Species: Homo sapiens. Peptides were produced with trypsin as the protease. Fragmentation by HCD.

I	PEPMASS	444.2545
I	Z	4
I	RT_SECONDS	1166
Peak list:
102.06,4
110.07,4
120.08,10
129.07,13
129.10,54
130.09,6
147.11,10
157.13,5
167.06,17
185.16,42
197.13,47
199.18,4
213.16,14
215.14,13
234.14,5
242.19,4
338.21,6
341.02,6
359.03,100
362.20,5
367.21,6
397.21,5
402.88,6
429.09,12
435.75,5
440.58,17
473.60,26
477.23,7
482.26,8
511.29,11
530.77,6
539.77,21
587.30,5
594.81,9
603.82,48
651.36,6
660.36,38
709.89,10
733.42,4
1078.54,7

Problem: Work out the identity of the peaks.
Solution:
m/z 129.10: y1-18
m/z 603.82: y10^2
m/z 185.16: internal IV-28
m/z 660.36: y11^2
m/z 473.60: y12^3
m/z 539.77: y9^2
m/z 440.58: y11^3
m/z 213.16: internal IV
m/z 215.14: a2
m/z 511.29: y13^3
m/z 147.11: y1
m/z 709.89: y12^2
m/z 594.81: y10-18^2
m/z 482.26: y8^2
m/z 477.23: y4
m/z 1078.54: y9
m/z 338.21: b3-18
m/z 130.09: y1-17
m/z 530.77: y9-18^2
m/z 367.21: y6^2
m/z 651.36: y11-18^2
m/z 402.88: y10^3
m/z 362.20: y3
m/z 234.14: y2
m/z 102.06: a1
m/z 242.19: internal IK
m/z 733.42: y6

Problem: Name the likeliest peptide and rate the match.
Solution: EIIVIKDTEKKDQSK
Match confidence: very strong, 99%
Could also be: n/a